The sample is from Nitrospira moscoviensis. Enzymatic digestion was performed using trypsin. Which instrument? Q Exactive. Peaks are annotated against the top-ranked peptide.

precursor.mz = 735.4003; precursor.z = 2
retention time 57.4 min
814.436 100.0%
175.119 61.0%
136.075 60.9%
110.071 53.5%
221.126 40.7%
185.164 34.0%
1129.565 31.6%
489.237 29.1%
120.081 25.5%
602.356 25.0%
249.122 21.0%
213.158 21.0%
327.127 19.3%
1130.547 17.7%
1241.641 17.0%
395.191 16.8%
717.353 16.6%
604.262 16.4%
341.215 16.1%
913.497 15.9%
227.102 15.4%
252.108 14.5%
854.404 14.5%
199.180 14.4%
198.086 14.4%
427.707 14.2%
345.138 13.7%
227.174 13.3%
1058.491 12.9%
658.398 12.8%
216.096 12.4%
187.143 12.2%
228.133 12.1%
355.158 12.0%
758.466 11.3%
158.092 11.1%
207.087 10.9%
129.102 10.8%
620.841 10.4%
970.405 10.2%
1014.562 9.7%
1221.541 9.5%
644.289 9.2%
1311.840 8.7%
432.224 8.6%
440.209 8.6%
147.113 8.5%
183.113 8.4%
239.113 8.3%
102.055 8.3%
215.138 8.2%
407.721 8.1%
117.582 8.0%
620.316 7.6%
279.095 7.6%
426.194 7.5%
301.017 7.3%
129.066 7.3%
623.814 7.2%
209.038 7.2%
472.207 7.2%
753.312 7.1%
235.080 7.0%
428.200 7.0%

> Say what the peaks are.
102.055  imm E
158.092  y1-NH3
175.119  y1
185.164  a2
213.158  b2
327.127  internal PDN
341.215  b3
345.138  internal QSE
407.721  y7++
426.194  internal VPDN
440.209  internal PDNL
602.356  y5
620.316  y11-H2O++
814.436  y7
913.497  y8
1129.565  y10

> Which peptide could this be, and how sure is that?
IVQSEVPDNLLSR - 0.99
Probably co-isolated: TFYGFHLDAQDR [z=2] - b2 249.122, y4 489.237, y5 604.262, y7 854.404, y9 1058.491